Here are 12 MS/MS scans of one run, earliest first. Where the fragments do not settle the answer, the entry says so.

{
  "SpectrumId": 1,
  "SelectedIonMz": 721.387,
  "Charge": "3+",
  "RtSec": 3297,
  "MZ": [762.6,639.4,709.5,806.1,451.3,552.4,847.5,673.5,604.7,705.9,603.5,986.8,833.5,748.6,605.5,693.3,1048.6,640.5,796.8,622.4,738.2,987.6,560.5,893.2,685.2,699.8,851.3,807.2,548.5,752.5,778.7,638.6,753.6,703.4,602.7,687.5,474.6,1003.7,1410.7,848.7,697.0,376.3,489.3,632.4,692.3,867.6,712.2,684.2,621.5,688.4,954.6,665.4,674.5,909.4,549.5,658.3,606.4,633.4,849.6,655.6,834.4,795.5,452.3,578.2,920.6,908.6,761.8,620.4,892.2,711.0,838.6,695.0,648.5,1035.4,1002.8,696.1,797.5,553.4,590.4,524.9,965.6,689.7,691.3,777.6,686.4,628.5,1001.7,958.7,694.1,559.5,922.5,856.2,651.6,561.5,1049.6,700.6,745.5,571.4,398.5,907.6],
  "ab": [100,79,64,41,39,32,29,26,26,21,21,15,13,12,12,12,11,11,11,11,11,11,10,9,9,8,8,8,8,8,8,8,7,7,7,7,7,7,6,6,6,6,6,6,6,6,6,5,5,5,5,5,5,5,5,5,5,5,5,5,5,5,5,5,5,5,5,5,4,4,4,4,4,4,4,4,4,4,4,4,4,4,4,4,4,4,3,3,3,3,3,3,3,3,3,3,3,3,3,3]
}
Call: [+304.2071]-ALAIC[+57.0215]SQC[+57.0215]SDISTK[+304.2071] [0.99]
Modifications: a TMTpro tag on the N-terminus, carbamidomethylation on C5, carbamidomethylation on C8 and a TMTpro tag on K14
Chemical formula: C78[13C]14H158N20[15N]4O30S2
Monoisotopic mass: 2161.1368 Da
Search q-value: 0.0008
Stretches of unproven order: none
Assignments:
- 376.3: b1
- 451.3: y1
- 452.3: y1 isotope
- 489.3: b2
- 552.4: y2
- 553.4: y2 isotope
- 560.5: b3
- 561.5: b3 isotope
- 604.7: b8^2
- 639.4: y3
- 640.5: y3 isotope
- 665.4: y9^2
- 673.5: b4
- 674.5: b4 isotope
- 705.9: b10^2
- 745.5: y10^2
- 752.5: y4
- 762.6: b11^2
- 806.1: b12^2
- 833.5: b5
- 834.4: b5 isotope
- 847.5: b13-18^2
- 867.6: y5
- 920.6: b6
- 954.6: y6
- 1048.6: b7
- 1049.6: b7 isotope
- 1410.7: b10

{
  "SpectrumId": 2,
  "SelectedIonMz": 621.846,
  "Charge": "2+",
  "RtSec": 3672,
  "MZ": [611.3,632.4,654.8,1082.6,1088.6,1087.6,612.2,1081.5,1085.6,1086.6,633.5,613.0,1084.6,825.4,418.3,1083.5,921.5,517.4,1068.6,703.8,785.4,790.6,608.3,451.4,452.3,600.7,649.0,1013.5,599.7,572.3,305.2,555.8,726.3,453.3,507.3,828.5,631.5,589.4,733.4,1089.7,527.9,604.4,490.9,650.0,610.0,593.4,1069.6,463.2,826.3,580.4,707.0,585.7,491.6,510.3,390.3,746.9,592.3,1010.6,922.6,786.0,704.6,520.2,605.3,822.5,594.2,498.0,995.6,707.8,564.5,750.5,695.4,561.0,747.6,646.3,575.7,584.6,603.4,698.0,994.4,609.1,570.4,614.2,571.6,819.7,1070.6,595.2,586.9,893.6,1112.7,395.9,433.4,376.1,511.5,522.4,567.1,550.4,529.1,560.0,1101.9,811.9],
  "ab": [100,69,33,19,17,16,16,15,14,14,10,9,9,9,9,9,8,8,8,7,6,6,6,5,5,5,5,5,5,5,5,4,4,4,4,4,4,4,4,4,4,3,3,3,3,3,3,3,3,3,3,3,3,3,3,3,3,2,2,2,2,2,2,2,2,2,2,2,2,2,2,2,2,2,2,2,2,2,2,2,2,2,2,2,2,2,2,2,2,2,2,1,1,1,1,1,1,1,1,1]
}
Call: [+304.2071]-LVDTGMFR [0.99]
Modifications: a TMTpro tag on the N-terminus
Chemical formula: C49[13C]7H92N12[15N]2O15S
Monoisotopic mass: 1241.6763 Da
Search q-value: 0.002
Stretches of unproven order: none
Assignments:
- 305.2: y2-17
- 390.3: a1
- 418.3: b1
- 510.3: y4
- 517.4: b2
- 593.4: y5-18
- 604.4: a3
- 611.3: y5
- 612.2: y5 isotope
- 632.4: b3
- 633.5: b3 isotope
- 726.3: y6
- 733.4: b4
- 790.6: b5
- 825.4: y7
- 826.3: y7 isotope
- 921.5: b6
- 922.6: b6 isotope
- 1068.6: b7
- 1069.6: b7 isotope

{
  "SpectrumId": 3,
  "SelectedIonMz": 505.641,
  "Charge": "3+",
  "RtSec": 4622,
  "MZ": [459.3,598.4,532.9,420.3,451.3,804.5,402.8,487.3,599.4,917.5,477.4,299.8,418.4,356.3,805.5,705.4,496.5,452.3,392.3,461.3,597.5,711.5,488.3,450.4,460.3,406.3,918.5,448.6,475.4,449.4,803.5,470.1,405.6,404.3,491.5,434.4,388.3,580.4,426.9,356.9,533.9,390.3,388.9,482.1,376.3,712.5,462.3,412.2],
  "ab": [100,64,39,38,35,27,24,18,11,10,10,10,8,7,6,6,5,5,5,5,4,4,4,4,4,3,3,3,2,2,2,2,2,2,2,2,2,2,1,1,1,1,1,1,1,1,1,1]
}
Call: [+304.2071]-N[+0.9840]GLDVLFK[+304.2071] [0.98]
Modifications: a TMTpro tag on the N-terminus, deamidation on N1 and a TMTpro tag on K8
Chemical formula: C58[13C]14H117N11[15N]4O19
Monoisotopic mass: 1513.9001 Da
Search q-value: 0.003
Stretches of unproven order: L3-D4
Assignments:
- 299.8: y2^2
- 356.3: y3^2
- 392.3: a1
- 402.8: b5^2
- 420.3: b1
- 450.4: b6-18^2
- 451.3: y1
- 452.3: y1 isotope
- 459.3: b6^2 or b2-18
- 477.4: b2
- 532.9: b7^2
- 598.4: y2
- 599.4: y2 isotope
- 705.4: b4
- 711.5: y3
- 712.5: y3 isotope
- 804.5: b5
- 805.5: b5 isotope
- 917.5: b6
- 918.5: b6 isotope

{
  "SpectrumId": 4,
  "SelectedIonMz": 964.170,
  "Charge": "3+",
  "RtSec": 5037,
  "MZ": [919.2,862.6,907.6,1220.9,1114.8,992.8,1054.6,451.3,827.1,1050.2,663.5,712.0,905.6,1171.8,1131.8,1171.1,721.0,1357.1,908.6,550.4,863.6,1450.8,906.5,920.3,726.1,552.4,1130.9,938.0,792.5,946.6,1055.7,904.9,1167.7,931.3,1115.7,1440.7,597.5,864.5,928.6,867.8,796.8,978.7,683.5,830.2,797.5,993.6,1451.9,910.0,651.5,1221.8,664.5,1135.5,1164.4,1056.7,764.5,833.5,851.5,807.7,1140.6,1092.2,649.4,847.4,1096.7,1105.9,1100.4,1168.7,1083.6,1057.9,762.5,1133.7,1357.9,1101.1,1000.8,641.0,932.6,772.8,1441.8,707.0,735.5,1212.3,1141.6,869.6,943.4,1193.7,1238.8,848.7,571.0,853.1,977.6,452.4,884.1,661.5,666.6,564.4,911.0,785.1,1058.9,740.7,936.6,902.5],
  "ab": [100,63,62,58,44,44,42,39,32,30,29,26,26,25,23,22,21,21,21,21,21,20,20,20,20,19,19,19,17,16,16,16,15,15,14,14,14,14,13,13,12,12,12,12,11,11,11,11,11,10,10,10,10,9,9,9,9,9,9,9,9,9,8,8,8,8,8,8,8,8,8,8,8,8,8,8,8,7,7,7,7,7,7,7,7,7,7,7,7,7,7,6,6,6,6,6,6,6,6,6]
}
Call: [+304.2071]-AAHVFFTDSC[+57.0215]PDALFN[+0.9840]ELVK[+304.2071] [0.98]
Modifications: a TMTpro tag on the N-terminus, carbamidomethylation on C10, deamidation on N16 and a TMTpro tag on K20
Chemical formula: C120[13C]14H202N26[15N]4O38S
Monoisotopic mass: 2889.4868 Da
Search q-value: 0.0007
Stretches of unproven order: A1-V4, T7-D8, P11-D12
Assignments:
- 451.3: y1
- 452.4: y1 isotope
- 550.4: y2
- 597.5: b8^2
- 641.0: b9^2
- 663.5: y3
- 664.5: y3 isotope
- 683.5: b4
- 712.0: b10-18^2
- 721.0: b10^2
- 726.1: y10^2
- 792.5: y4
- 827.1: b12^2
- 862.6: b13^2
- 907.6: y5
- 908.6: y5 isotope
- 910.0: b14-18^2
- 919.2: b14^2
- 977.6: b6
- 992.8: b15^2
- 1050.2: b16^2
- 1054.6: y6
- 1055.7: y6 isotope
- 1114.8: b17^2
- 1167.7: y7
- 1168.7: y7 isotope
- 1171.1: b18^2
- 1193.7: b8
- 1220.9: b19^2
- 1238.8: y8
- 1440.7: b10
- 1441.8: b10 isotope
- 1450.8: y10
- 1451.9: y10 isotope

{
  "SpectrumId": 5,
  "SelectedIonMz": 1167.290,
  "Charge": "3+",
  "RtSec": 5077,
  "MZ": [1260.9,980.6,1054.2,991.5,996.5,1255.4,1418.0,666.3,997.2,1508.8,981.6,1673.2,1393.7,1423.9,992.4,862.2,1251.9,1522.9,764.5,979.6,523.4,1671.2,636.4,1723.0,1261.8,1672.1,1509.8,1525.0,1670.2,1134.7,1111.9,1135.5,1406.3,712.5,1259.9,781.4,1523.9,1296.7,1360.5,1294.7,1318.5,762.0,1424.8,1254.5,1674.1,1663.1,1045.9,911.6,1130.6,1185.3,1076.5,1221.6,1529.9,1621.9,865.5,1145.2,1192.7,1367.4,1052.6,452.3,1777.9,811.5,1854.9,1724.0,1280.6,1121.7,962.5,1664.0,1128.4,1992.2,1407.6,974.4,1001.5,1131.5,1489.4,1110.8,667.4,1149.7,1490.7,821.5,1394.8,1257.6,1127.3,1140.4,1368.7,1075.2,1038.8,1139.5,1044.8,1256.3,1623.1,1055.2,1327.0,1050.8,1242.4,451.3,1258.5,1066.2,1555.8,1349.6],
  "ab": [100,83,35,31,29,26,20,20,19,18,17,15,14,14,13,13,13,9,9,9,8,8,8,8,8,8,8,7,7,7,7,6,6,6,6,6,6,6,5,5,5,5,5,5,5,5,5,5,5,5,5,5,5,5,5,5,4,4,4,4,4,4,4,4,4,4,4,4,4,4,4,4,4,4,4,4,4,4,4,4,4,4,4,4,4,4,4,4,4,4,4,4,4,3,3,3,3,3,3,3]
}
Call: [+304.2071]-FAIQTDPNSN[+0.9840]DGLVTVVK[+304.2071]PIDFETNR [0.55]; alternatively [+304.2071]-FAIQTDPN[+0.9840]SNDGLVTVVK[+304.2071]PIDFETNR [0.40]
Assignments for the leading candidate:
- 452.3: b1
- 523.4: b2
- 636.4: b3
- 666.3: y5
- 667.4: y5 isotope
- 762.0: y10^2
- 764.5: b4
- 781.4: y6
- 811.5: y11^2
- 862.2: y12^2
- 865.5: b5
- 911.6: y13^2
- 962.5: b6-18
- 980.6: b6
- 981.6: b6 isotope
- 991.5: y8
- 992.4: y8 isotope
- 996.5: y15^2
- 1054.2: y16^2
- 1111.9: y17^2
- 1251.9: y20-18^2
- 1255.4: b18^2
- 1260.9: y20^2
- 1368.7: y22^2
- 1393.7: b10
- 1394.8: b10 isotope
- 1418.0: b21^2
- 1423.9: y9
- 1424.8: y9 isotope
- 1489.4: y24^2
- 1508.8: b11
- 1509.8: b11 isotope
- 1522.9: y10
- 1523.9: y10 isotope
- 1525.0: y25^2
- 1621.9: y11
- 1623.1: y11 isotope
- 1723.0: y12
- 1724.0: y12 isotope
- 1777.9: b14
- 1992.2: y15

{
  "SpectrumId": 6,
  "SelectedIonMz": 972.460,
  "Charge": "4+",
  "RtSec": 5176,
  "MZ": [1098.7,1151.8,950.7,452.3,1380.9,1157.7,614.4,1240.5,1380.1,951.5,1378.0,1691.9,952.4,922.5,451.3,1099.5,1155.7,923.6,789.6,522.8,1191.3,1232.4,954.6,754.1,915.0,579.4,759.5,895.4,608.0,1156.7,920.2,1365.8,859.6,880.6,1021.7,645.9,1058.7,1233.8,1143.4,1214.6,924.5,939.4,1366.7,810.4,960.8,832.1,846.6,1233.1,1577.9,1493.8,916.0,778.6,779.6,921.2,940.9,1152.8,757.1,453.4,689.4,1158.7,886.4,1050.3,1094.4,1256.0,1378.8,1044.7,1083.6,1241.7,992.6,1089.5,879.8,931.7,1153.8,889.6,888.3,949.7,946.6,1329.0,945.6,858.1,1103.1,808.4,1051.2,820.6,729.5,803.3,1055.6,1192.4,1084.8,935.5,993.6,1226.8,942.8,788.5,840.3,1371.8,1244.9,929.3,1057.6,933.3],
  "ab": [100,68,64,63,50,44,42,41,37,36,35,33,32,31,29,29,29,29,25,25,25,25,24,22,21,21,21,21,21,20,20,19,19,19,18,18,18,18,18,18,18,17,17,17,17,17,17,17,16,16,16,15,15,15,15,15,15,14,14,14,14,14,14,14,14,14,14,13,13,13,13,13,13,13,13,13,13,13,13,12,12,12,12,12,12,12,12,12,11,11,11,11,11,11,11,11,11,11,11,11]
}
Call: [+304.2071]-FPPLGGGGGIGYEANPGVPPATMSGSMMGSDMR[+0.9840]TER [0.75]
Assignments:
- 452.3: b1
- 453.4: b1 isotope
- 608.0: y10^2 or b11^2
- 759.5: b4
- 808.4: y6
- 895.4: y7
- 952.4: y8
- 1021.7: b19^2 or y19^2
- 1044.7: b9
- 1083.6: y9
- 1084.8: y9 isotope
- 1098.7: y21^2
- 1155.7: y22^2
- 1157.7: b10
- 1158.7: b10 isotope
- 1191.3: y23^2
- 1214.6: b11 or y10
- 1256.0: y24^2 or b24-18^2
- 1365.8: y26^2
- 1378.0: b12
- 1378.8: b12 isotope
- 1577.9: b14
- 1691.9: b15

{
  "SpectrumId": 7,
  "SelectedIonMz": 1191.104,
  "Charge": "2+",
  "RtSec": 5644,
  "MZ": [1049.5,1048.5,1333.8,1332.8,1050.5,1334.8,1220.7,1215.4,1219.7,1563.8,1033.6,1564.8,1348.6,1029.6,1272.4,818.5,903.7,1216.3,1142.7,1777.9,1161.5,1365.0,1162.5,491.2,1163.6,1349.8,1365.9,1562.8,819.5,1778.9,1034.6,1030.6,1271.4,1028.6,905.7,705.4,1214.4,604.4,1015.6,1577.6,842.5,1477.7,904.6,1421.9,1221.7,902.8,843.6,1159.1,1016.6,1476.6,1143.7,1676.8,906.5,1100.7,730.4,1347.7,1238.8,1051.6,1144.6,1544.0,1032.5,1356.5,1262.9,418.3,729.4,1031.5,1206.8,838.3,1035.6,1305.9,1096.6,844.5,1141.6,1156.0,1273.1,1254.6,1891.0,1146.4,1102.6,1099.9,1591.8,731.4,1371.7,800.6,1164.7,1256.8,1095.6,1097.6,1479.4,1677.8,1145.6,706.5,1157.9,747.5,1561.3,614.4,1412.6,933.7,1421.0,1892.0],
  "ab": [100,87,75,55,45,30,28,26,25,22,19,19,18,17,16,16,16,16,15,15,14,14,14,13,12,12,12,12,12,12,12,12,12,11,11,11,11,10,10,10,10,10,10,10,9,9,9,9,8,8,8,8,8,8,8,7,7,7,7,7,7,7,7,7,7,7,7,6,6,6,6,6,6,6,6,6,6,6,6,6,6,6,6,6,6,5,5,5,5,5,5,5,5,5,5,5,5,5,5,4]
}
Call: [+304.2071]-GEITLSQWIPLMEENC[+57.0215]R selected as M+1 [0.85]; alternatively [+304.2071]-GEITLSQWIPLMEEN[+0.9840]C[+57.0215]R [0.05]; alternatively [+304.2071]-GEITLSQ[+0.9840]WIPLMEENC[+57.0215]R [0.05]
Modifications: a TMTpro tag on the N-terminus and carbamidomethylation on C16
Chemical formula: C97[13C]7H167N25[15N]2O32S2
Monoisotopic mass: 2379.1887 Da
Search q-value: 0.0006
Stretches of unproven order: G1-E2, P10-L11, M12-R17
Assignments for the leading candidate:
- 491.2: b2
- 604.4: b3
- 705.4: b4
- 706.5: b4 isotope
- 729.4: y11-18^2
- 800.6: b5-18
- 818.5: b5
- 838.3: y6
- 905.7: b6
- 906.5: b6 isotope
- 1015.6: b7-18
- 1033.6: b7
- 1034.6: b7 isotope
- 1048.5: y8
- 1161.5: y9
- 1219.7: b8
- 1332.8: b9
- 1347.7: y10
- 1562.8: y12

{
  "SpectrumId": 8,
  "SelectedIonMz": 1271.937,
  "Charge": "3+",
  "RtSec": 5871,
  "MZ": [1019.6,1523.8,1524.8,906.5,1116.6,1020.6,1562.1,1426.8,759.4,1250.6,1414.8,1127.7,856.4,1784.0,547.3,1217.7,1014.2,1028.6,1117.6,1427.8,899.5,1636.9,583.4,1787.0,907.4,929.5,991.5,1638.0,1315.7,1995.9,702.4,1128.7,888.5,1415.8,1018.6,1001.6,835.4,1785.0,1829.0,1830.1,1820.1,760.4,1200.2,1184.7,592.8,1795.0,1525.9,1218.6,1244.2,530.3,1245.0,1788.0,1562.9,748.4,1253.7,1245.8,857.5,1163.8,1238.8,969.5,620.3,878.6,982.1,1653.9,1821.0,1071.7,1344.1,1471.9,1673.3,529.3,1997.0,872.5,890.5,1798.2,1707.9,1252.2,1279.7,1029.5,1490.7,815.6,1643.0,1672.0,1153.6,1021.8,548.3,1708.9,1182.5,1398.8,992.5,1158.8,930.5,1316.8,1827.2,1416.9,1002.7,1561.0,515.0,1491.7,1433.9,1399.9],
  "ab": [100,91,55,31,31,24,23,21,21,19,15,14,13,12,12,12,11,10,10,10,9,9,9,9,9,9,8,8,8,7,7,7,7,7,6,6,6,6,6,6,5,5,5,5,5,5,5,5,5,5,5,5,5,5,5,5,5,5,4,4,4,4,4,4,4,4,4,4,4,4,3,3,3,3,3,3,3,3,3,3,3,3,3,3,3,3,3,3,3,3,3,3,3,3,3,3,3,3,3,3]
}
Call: [+304.2071]-YAYLNVVGMVGSIDNDFC[+57.0215]GTDM[+15.9949]TIGTDSALHR selected as M+1 [0.98]
Modifications: a TMTpro tag on the N-terminus, carbamidomethylation on C18 and oxidation on M22
Chemical formula: C157[13C]7H255N41[15N]2O55S3
Monoisotopic mass: 3811.7816 Da
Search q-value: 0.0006
Stretches of unproven order: A2-Y3, S12-I13, N15-D16, F17-C18, G19-D21, M22-T23, G25-D27, S28-R32
Assignments:
- 583.4: y5
- 702.4: b3
- 815.6: b4
- 856.4: y8
- 857.5: y8 isotope
- 899.5: y16^2
- 929.5: b5
- 930.5: b5 isotope
- 969.5: y9
- 1014.2: y18^2
- 1028.6: b6
- 1029.5: b6 isotope
- 1127.7: b7
- 1128.7: b7 isotope
- 1184.7: b8
- 1200.2: y22^2
- 1217.7: y11
- 1218.6: y11 isotope
- 1315.7: b9
- 1316.8: b9 isotope
- 1414.8: b10
- 1415.8: b10 isotope
- 1471.9: b11
- 1490.7: y14
- 1491.7: y14 isotope
- 1653.9: b13-18
- 1672.0: b13
- 1673.3: y31^2
- 1787.0: b14
- 1788.0: b14 isotope

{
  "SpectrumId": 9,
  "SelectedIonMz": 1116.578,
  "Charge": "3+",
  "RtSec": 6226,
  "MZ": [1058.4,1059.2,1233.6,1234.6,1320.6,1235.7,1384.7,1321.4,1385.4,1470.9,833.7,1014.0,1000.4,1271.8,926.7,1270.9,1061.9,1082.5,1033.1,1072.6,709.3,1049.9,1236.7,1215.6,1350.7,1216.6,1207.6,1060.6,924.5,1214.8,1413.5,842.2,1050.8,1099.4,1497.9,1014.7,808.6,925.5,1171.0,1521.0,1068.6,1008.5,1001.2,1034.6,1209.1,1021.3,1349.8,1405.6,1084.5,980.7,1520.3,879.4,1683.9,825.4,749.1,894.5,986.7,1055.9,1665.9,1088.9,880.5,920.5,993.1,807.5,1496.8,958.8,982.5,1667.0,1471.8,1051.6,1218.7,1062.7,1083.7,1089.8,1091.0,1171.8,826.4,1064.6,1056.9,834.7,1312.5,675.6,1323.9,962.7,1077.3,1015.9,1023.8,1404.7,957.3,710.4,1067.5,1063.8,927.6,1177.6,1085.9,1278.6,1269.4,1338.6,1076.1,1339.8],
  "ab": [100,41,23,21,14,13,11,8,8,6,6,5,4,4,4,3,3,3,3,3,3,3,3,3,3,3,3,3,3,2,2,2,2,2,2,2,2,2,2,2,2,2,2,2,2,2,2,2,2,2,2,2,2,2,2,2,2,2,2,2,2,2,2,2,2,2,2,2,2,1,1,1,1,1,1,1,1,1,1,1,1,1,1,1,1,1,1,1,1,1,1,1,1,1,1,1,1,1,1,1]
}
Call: [+304.2071]-EEMLLNSDIFWK[+304.2071]PQEAVQGDVGSF [0.99]
Modifications: a TMTpro tag on the N-terminus and a TMTpro tag on K12
Chemical formula: C139[13C]14H233N31[15N]4O46S
Monoisotopic mass: 3346.7041 Da
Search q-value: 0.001
Stretches of unproven order: E1-L5, N6-F10, P13-Q14, E15-A16, Q18-F24
Assignments:
- 709.3: y7
- 710.4: y7 isotope
- 808.6: y8
- 833.7: y13^2
- 926.7: y14^2
- 1008.5: y10
- 1058.4: b12^2
- 1214.8: y19^2
- 1215.6: y12-18
- 1233.6: y12
- 1234.6: y12 isotope
- 1320.6: b17^2

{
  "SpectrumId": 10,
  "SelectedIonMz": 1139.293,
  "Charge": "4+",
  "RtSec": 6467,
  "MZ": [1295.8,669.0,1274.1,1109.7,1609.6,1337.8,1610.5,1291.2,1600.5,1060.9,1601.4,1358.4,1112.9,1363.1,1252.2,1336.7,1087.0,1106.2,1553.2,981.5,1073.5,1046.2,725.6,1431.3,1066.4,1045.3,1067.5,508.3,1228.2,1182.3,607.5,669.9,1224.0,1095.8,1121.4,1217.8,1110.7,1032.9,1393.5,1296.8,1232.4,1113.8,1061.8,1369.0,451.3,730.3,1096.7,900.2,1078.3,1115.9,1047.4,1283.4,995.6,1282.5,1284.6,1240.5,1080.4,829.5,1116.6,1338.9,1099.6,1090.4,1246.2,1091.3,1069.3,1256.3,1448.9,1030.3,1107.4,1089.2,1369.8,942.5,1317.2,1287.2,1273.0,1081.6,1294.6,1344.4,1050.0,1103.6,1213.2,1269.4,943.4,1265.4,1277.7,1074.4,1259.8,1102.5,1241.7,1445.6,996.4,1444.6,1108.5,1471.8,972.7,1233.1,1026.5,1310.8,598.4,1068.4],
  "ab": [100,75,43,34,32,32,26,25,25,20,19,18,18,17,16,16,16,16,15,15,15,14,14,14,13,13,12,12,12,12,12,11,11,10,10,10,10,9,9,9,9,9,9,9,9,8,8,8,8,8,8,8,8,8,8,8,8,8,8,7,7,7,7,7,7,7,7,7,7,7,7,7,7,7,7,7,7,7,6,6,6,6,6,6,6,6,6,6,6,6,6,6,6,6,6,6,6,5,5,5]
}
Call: [+304.2071]-IMDDDSYNSVDGMELTSQGAGTYWYLPPEC[+57.0215]FVVGK[+304.2071] selected as M+1 [0.80]; alternatively [+304.2071]-IMDDDSYN[+0.9840]SVDGMELTSQGAGTYWYLPPEC[+57.0215]FVVGK[+304.2071] [0.10]
Assignments for the leading candidate:
- 451.3: y1
- 508.3: y2
- 607.5: y3
- 669.0: y9^2
- 725.6: y10^2
- 900.2: y12^2
- 981.5: b6
- 1060.9: y15^2
- 1182.3: b19^2
- 1217.8: b20^2
- 1232.4: y19^2
- 1240.5: b8-18
- 1241.7: b8-18 isotope
- 1246.2: b21^2
- 1336.7: y9
- 1444.6: b10
- 1445.6: b10 isotope
- 1553.2: b25^2
- 1609.6: b26^2

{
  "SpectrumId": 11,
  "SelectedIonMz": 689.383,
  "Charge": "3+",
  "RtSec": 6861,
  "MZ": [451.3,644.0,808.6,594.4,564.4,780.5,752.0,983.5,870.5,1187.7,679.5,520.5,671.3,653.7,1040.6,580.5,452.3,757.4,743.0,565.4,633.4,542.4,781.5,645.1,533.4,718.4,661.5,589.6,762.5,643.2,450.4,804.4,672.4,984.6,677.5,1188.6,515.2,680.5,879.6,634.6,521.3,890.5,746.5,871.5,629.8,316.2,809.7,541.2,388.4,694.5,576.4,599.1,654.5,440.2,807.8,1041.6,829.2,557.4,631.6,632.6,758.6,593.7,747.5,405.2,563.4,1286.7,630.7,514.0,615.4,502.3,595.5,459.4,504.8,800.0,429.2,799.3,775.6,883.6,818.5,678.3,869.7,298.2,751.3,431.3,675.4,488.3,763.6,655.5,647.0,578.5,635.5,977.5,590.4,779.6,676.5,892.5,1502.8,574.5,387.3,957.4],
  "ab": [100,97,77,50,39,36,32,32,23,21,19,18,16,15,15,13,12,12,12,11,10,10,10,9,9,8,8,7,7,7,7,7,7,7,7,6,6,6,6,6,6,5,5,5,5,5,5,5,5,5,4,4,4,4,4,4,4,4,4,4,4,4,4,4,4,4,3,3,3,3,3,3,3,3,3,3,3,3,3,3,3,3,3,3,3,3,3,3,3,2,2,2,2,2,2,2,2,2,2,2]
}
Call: [+304.2071]-TEC[+47.9847]ALLGFVTDLK[+304.2071] [0.80]
Assignments:
- 451.3: y1
- 452.3: y1 isotope
- 514.0: y6^2
- 533.4: y7-18^2
- 542.4: y7^2
- 564.4: y2
- 565.4: y2 isotope
- 594.4: b8^2
- 599.1: y8^2
- 644.0: b9^2
- 661.5: y3-18
- 679.5: y3
- 680.5: y3 isotope
- 743.0: b11-18^2
- 752.0: b11^2
- 757.4: b4
- 758.6: b4 isotope
- 762.5: y4-18
- 780.5: y4
- 781.5: y4 isotope
- 808.6: b12^2
- 870.5: b5
- 871.5: b5 isotope
- 879.6: y5
- 983.5: b6
- 984.6: b6 isotope
- 1040.6: b7
- 1041.6: b7 isotope
- 1187.7: b8
- 1188.6: b8 isotope
- 1286.7: b9
- 1502.8: b11

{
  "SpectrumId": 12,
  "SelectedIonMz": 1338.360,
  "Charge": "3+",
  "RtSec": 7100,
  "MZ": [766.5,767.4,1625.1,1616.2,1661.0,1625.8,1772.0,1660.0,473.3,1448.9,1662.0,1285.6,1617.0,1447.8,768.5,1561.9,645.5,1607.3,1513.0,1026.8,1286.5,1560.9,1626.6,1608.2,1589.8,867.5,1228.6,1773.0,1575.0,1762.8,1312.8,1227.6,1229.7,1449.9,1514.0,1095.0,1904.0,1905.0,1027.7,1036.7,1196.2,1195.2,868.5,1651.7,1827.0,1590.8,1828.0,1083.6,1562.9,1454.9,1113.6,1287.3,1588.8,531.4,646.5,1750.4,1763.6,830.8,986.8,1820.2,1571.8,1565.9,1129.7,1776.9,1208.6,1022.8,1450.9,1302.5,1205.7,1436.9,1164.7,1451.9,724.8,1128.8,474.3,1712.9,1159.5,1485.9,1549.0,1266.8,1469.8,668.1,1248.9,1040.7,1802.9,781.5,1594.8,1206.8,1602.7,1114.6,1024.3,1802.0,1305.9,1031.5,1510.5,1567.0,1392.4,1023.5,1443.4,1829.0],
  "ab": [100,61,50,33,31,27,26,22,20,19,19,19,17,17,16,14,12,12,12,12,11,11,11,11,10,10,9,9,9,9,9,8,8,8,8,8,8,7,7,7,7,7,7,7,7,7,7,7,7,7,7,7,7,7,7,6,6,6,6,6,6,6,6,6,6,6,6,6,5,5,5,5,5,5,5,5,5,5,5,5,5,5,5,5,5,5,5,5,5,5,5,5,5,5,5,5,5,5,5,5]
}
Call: [+304.2071]-ILNPDNSFEILVDQSVVNSGNLLNDMTPPVNPSR [0.90]
Modifications: a TMTpro tag on the N-terminus
Chemical formula: C168[13C]7H283N45[15N]2O58S
Monoisotopic mass: 4012.0536 Da
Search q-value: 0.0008
Stretches of unproven order: I1-L2, P4-F8, E9-I10, D13-V17, N18-S19, G20-L23, D25-M26, P28-V30, N31-R34
Assignments:
- 473.3: y4
- 474.3: y4 isotope
- 531.4: b2
- 645.5: b3
- 646.5: b3 isotope
- 766.5: y7
- 767.4: y7 isotope
- 867.5: y8
- 1095.0: b17^2
- 1113.6: y10
- 1114.6: y10 isotope
- 1195.2: b19^2
- 1205.7: b8
- 1206.8: b8 isotope
- 1227.6: y11
- 1447.8: b10
- 1513.0: y28-18^2
- 1560.9: b11
- 1660.0: b12

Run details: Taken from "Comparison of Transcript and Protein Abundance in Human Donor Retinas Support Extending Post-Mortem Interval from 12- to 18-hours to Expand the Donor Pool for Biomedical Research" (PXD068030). Source organism: Homo sapiens. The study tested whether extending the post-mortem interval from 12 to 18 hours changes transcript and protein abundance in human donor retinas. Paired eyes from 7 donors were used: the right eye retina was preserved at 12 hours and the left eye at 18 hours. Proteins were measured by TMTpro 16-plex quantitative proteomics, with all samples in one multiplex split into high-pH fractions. Sample details: material: retina (macular punch inferior to fovea); mixed in multiplex: post-mortem interval 12 h and 18 h, 7 donors; fraction: high pH fraction 29% acetonitrile. Cleaved with trypsin. Mass spectrometer Orbitrap Eclipse, fragmentation CID. Fragments were measured at unit resolution, so match them within 0.5 m/z.